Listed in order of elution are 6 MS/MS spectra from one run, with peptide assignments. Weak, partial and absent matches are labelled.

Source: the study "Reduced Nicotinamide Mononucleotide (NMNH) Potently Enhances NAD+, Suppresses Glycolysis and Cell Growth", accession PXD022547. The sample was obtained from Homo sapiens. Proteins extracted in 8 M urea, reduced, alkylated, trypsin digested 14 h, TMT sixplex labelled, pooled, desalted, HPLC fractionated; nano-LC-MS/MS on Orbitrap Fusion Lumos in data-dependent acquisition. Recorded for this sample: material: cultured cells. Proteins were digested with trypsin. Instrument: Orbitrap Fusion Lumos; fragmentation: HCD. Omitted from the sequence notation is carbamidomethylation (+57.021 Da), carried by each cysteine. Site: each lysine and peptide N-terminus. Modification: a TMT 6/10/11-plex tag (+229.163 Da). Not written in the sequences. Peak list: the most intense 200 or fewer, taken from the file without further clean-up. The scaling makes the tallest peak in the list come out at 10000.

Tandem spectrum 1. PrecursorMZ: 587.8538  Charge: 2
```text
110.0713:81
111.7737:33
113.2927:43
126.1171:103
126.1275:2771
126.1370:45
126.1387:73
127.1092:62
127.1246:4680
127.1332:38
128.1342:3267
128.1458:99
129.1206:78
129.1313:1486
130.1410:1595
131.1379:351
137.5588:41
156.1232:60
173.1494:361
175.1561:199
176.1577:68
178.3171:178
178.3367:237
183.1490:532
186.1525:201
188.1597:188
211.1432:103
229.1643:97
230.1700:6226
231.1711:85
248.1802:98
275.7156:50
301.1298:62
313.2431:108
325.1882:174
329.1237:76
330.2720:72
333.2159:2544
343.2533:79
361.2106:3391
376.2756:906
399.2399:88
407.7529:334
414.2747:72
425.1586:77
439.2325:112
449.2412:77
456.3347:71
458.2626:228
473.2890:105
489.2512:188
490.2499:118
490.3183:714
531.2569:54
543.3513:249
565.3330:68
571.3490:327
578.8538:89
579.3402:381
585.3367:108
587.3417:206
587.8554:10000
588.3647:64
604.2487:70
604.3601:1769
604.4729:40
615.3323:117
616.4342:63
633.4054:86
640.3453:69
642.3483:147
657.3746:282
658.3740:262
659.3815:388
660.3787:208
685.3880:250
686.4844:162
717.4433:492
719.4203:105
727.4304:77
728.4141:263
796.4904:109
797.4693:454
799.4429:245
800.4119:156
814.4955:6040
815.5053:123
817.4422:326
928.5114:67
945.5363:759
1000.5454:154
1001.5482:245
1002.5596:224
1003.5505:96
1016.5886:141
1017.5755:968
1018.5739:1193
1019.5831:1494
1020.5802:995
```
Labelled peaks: no assignments
Top candidate: not identified

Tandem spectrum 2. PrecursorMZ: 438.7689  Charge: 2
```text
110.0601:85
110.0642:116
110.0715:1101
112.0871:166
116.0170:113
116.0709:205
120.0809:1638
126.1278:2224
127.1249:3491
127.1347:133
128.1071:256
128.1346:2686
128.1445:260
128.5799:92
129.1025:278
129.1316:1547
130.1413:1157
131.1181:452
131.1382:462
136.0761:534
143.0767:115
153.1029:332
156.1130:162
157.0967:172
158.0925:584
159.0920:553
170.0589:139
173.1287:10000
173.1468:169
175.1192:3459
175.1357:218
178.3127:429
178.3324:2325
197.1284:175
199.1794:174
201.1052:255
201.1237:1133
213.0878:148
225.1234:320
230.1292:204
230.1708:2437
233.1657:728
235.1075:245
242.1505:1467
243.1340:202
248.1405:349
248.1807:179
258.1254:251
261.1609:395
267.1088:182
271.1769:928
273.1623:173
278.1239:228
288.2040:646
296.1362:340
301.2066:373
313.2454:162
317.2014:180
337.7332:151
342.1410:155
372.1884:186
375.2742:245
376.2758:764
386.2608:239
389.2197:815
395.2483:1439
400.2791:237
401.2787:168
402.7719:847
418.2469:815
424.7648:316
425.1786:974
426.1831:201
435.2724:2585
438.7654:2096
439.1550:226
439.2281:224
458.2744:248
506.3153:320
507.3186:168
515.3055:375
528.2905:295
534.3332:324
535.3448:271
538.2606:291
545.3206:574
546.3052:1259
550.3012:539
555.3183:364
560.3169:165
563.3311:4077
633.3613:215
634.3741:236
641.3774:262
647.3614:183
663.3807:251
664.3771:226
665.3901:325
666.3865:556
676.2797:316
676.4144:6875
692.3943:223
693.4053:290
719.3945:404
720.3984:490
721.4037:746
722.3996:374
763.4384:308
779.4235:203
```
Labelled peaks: no assignments
Top candidate: no peptide assigned

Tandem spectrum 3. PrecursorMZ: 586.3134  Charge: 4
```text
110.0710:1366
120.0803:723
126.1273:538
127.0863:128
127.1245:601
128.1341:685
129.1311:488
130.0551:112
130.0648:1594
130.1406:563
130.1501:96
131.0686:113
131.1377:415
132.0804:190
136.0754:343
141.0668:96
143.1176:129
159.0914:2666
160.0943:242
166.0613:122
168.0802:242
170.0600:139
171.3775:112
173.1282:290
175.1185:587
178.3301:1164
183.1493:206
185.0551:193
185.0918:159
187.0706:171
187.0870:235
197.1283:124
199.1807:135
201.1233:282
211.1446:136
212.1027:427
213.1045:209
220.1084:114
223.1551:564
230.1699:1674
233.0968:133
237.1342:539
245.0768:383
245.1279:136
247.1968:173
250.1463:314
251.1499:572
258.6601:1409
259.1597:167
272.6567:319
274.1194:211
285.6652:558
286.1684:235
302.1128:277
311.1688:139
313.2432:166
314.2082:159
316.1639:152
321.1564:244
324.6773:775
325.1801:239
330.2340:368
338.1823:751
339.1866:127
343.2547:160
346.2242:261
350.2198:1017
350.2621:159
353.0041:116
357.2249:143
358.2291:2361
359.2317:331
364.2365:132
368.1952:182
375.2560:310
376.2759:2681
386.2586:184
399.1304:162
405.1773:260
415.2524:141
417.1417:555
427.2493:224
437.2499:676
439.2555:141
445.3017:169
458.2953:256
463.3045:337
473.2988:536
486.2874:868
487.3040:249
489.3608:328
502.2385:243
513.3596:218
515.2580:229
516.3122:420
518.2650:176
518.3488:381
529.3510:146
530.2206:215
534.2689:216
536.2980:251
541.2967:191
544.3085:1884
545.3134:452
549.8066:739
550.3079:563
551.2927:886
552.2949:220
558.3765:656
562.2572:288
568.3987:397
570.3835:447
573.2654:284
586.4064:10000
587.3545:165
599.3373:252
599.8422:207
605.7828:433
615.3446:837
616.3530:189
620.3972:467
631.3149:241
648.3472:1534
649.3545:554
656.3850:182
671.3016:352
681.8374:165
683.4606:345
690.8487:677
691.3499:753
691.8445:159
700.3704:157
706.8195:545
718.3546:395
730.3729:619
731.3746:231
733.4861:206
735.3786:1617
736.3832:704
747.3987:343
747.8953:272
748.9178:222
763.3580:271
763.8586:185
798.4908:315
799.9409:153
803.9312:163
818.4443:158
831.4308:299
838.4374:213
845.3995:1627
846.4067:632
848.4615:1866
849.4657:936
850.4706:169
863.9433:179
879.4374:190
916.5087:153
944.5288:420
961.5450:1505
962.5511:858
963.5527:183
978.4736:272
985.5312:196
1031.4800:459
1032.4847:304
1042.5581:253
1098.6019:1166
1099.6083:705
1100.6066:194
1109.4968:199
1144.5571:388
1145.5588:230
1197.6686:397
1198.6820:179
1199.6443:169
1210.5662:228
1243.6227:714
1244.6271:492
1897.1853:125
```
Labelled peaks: no assignments
Top candidate: unknown
Part of the spectrum fits: QWADDWLVHLISPNVYR (4+, m/z 586.06): 175.1185 (y1); 338.1823 (y2); 437.2499 (y3); 544.3085 (b2); 551.2927 (y4); 615.3446 (b3); 648.3472 (y5); 730.3729 (b4); 735.3786 (y6); 845.3995 (b5); 848.4615 (y7); 961.5450 (y8); 1031.4800 (b6); 1098.6019 (y9); 1144.5571 (b7); 1197.6686 (y10); 1243.6227 (b8)

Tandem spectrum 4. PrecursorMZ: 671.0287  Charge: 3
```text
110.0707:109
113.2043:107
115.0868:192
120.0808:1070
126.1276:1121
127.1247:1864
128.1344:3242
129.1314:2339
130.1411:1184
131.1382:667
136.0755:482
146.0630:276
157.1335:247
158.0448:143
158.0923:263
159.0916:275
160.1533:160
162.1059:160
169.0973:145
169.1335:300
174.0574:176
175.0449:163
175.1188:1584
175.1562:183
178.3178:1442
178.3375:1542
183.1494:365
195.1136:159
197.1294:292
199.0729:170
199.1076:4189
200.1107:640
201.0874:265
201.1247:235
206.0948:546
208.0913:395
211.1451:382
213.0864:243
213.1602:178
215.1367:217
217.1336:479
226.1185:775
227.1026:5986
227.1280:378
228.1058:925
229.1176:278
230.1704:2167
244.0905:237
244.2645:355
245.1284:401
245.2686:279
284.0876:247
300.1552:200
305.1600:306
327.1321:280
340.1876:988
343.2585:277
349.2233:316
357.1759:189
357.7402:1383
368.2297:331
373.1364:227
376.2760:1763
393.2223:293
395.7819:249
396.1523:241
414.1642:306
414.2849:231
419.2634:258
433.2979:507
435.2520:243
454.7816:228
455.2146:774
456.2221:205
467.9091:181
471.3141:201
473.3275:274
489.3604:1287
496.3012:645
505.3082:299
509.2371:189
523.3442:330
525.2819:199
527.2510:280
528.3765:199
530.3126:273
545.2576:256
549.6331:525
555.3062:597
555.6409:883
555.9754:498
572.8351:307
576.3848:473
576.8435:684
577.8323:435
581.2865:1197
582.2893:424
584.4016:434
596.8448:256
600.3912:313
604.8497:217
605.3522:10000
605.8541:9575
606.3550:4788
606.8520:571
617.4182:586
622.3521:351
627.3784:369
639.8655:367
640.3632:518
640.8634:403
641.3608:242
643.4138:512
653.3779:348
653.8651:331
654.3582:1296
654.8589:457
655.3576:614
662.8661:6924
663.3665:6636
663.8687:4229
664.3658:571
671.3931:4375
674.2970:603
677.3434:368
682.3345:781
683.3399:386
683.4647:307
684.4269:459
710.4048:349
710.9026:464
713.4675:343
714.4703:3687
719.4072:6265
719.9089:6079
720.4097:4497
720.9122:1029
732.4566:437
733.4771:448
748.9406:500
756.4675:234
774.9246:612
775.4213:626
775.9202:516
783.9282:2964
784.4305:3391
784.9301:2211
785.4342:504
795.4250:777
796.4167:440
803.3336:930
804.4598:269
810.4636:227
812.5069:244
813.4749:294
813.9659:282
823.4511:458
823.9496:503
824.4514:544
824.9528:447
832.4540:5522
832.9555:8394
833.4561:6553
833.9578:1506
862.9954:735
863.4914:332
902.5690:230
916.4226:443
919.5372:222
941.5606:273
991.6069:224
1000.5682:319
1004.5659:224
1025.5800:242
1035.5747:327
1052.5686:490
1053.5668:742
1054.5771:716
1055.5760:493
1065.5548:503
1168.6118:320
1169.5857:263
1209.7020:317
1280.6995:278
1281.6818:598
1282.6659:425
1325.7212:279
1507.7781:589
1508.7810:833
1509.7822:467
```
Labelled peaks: no assignments
Top candidate: no confident match

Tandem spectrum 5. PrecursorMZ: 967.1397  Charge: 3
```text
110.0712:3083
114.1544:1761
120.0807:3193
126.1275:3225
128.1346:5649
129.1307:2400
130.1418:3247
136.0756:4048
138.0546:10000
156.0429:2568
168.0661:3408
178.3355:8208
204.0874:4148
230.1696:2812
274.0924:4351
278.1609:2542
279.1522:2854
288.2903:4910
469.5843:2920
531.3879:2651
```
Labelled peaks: no assignments
Top candidate: unassigned

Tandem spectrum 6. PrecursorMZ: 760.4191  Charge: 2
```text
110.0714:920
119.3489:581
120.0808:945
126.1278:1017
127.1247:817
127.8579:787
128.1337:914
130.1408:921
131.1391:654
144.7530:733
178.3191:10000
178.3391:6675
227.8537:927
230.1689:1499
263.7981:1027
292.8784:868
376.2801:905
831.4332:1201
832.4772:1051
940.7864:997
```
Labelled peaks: no assignments
Top candidate: none found